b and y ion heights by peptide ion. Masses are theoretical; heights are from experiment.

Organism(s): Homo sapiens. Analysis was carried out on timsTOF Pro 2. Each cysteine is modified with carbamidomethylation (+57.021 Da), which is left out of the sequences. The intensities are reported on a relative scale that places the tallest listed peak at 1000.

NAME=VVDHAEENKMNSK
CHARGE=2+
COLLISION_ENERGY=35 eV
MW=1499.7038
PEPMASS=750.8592
m/z        Int.       label
--------------------------------
451.230    653        b4
721.366    1000       y6
850.409    389        y7
894.395    611        b8
1050.488   139        y9
1187.547   139        y10
1302.574   139        y11

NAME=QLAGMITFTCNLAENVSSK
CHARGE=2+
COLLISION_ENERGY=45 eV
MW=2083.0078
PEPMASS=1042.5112
m/z        Int.       label
--------------------------------
321.177    458        y3
370.208    422        b4
420.245    1000       y4
501.249    832        b5
534.288    145        y5
614.333    301        b6
663.331    313        y6
715.381    506        b7
734.368    735        y7
847.452    265        y8
862.449    301        b8
961.495    157        y9
963.497    145        b9
1121.526   434        y10
1123.527   398        b10
1222.573   289        y11
1369.642   566        y12
1470.689   120        y13
1583.773   120        y14

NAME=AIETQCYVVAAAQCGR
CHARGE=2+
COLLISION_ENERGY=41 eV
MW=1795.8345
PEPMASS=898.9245
m/z        Int.       label
--------------------------------
314.171    255        b3
392.171    330        y3
415.219    500        b4
520.230    776        y4
543.277    223        b5
591.267    840        y5
662.304    1000       y6
703.308    223        b6
733.341    117        y7
832.409    521        y8
866.371    649        b7
931.478    394        y9
965.440    277        b8
1064.508   106        b9
1094.541   213        y10
1135.545   106        b10
1206.582   436        b11
1254.572   596        y11
1277.620   106        b12
1483.678   245        y13
1612.721   298        y14

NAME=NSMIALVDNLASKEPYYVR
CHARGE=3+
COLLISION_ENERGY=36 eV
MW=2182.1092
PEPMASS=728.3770
m/z        Int.       label
--------------------------------
202.082    549        b2
333.123    824        b3
437.251    725        y3
517.244    450        b5
600.314    593        y4
670.354    286        y11^2
697.367    648        y5
727.867    813        y12^2
777.402    132        y13^2
826.409    308        y6
833.944    1000       y14^2
869.462    725        y15^2
926.004    220        y16^2
954.504    110        y7
1041.536   505        y8
1112.573   428        y9
1225.658   341        y10
1454.727   637        y12
1553.796   593        y13

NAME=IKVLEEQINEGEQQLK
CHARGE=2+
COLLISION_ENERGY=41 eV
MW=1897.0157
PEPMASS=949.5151
m/z        Int.       label
--------------------------------
242.186    692        b2
341.255    110        b3
388.255    286        y3
454.339    286        b4
583.381    692        b5
702.378    1000       y6
840.483    143        b7
953.567    110        b8
1315.649   220        y11
1444.691   297        y12
1557.776   231        y13

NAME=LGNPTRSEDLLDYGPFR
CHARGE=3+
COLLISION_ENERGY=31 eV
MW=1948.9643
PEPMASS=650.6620
m/z        Int.       label
--------------------------------
285.156    294        b3
322.187    228        y2
377.680    375        y6^2
419.240    316        y3
428.220    1000       b8^2
434.222    323        y7^2
476.262    684        y4
485.733    574        b9^2
542.275    250        b10^2
639.325    662        y5
639.357    81         b6
656.331    397        b12^2
754.352    382        y6
833.415    294        y14^2
855.432    103        b8
867.436    191        y7
890.437    243        y15^2
918.947    74         y16^2
970.459    478        b9
980.520    88         y8
1083.543   346        b10
1095.547   81         y9
1196.627   198        b11
1311.622   294        y11
1311.654   397        b12

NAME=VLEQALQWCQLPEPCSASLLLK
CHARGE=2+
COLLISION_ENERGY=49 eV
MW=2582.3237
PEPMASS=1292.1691
m/z        Int.       label
--------------------------------
373.281    152        y3
470.261    127        b4
654.382    595        b6
782.441    684        b7
968.520    684        b8
988.550    127        y9
1117.592   595        y10
1128.551   620        b9
1214.645   1000       y11
1256.609   139        b10
1327.729   291        y12
1369.693   443        b11

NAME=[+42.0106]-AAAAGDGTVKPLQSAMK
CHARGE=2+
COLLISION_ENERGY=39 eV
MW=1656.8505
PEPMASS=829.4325
m/z        Int.       label
--------------------------------
384.188    426        b5
499.215    410        b6
556.236    377        b7
774.418    180        y7
1159.650   558        y11
1274.677   1000       y12

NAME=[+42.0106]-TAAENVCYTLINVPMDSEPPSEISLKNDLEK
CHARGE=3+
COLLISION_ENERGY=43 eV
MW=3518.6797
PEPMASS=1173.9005
m/z        Int.       label
--------------------------------
415.182    417        b4
529.225    531        b5
618.309    646        y5
628.294    802        b6
735.396    240        y13^2
746.404    240        y6
788.324    427        b7
843.433    1000       y15^2
900.947    354        y16^2
951.388    323        b8
966.467    271        y17^2
1014.993   240        y18^2
1052.435   229        b9
1064.528   792        y19^2
1121.549   312        y20^2
1165.519   292        b10
1178.091   260        y21^2
1234.633   469        y22^2
1278.604   208        b11
1285.157   125        y23^2
1366.689   219        y24^2
1446.704   469        y25^2
1491.715   292        b13
1553.260   531        y27^2
1617.781   438        y28^2

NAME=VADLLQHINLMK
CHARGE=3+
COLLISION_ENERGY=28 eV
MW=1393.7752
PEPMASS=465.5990
m/z        Int.       label
--------------------------------
278.153    1000       y2
498.787    902        y8^2
505.280    854        y4
618.364    488        y5
648.361    317        y11^2
755.423    976        y6
883.482    268        y7
996.566    342        y8

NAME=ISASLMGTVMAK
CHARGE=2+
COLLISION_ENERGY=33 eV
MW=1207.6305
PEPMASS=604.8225
m/z        Int.       label
--------------------------------
201.123    444        b2
218.150    730        y2
272.160    1000       b3
349.190    333        y3
737.368    730        y7
850.453    587        y8
1008.522   206        y10
1095.554   175        y11

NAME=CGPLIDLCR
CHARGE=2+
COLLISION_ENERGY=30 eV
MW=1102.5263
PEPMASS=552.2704
m/z        Int.       label
--------------------------------
315.112    120        b3
335.150    82         y2
428.196    92         b4
448.234    143        y3
541.280    23         b5
563.261    650        y4
656.307    59         b6
676.345    1000       y5
789.429    174        y6
886.482    211        y7
943.503    99         y8